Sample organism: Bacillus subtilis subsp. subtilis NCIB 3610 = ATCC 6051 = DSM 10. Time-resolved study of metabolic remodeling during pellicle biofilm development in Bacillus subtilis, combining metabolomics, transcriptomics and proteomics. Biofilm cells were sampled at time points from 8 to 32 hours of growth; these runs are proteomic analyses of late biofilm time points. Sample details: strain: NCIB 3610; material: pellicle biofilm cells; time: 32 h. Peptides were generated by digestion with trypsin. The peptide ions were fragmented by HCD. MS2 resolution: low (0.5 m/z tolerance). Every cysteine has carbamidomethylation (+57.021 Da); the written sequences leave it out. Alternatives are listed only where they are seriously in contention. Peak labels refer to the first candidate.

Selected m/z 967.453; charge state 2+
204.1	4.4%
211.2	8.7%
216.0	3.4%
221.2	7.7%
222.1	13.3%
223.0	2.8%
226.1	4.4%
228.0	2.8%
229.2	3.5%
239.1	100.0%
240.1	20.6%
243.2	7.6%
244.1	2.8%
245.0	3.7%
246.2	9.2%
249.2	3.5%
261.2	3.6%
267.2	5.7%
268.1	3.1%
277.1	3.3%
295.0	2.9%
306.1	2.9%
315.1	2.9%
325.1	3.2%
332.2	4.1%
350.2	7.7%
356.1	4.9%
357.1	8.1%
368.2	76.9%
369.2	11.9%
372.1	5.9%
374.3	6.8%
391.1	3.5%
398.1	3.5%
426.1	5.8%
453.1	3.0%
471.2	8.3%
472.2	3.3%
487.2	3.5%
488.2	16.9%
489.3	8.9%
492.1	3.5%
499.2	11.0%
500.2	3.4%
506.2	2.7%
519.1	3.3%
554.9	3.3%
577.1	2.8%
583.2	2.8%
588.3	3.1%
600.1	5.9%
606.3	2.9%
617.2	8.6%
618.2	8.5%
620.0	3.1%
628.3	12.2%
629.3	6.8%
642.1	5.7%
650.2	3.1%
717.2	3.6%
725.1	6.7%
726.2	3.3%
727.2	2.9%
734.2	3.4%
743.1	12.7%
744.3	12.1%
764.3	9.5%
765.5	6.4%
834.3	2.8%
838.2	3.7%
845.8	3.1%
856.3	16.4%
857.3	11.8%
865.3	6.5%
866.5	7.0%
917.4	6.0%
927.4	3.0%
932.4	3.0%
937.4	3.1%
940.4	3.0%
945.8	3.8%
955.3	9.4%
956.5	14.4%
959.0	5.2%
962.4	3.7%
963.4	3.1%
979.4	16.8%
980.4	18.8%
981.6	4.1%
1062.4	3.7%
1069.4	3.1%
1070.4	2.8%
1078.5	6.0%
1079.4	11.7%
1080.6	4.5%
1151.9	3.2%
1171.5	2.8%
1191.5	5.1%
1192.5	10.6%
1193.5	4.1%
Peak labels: 246.2 (y2 +VK), 374.3 (y3 +Q), 488.2 (y4 +N), 617.2 (y5 +E), 764.3 (y6 +F), 865.3 (y7 +T), 979.4 (y8 +N), 1078.5 (y9 +V), 1191.5 (y10 +L), 239.1 (b2 +TH), 368.2 (b3 +E), 499.2 (b4 +M), 628.3 (b5 +E), 743.1 (b6 +D), 856.3 (b7 +L), 955.3 (b8 +V), 1069.4 (b9 +N), 357.1 (y3-NH3), 962.4 (y8-NH3), 350.2 (b3-H2O), 725.1 (b6-H2O), 838.2 (b7-H2O), 937.4 (b8-H2O), 211.2 (a2), 471.2 (a4 or y4-NH3), 369.2 (b3 13C), 500.2 (b4 13C), 726.2 (b6-H2O 13C)
Top candidate: THEMEDLVNTFENQVK
ID confidence: 99%
Other candidates: none
Modifications: none
Chemical formula: C82H128N22O30S
Monoisotopic mass: 1932.8887 Da
Intensity explained: 51%
Backbone bonds with an ion: 13 of 15
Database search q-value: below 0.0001
Protein: Glycerol-3-phosphate dehydrogenase [NAD(P)+] (gpsA, P46919)
Organism: Bacillus subtilis
Measured neutral mass: 1932.891 Da